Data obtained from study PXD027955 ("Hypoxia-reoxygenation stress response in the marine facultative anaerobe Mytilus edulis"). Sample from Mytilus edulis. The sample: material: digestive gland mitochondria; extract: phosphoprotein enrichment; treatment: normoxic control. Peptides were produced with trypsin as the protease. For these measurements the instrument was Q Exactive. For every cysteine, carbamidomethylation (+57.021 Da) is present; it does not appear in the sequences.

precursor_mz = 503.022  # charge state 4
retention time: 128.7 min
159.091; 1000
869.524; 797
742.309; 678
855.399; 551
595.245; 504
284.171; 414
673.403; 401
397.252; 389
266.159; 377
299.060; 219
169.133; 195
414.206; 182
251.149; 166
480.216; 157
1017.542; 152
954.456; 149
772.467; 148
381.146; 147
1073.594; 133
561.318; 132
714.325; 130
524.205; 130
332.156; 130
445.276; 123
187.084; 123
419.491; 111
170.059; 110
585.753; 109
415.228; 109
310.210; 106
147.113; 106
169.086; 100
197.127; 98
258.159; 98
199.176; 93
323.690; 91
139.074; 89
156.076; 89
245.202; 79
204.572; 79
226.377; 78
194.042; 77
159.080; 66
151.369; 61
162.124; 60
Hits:
1) AGDHVDFIVWPVLYLHK (99%)
Bond coverage: 12 of 16
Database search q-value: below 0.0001
Protein's organism: Mytilus edulis
Neutral mass: 2008.059 Da
Stretches of unproven order: A1-H4, L13-Y14
Fragment matches: y1 147.113 | imm. W 159.091 | internal-PV-CO 169.133 | internal-PV 197.127 | internal-LH 251.149 | y6^3+ 258.159 | y2-H2O 266.159 | y2 284.171 | internal-PVL 310.210 | b4 381.146 | y3 397.252 | b5 480.216 | b6 595.245 | y5 673.403 | b7 742.309 | y6 772.467 | b8 855.399 | y7 869.524 | b9 954.456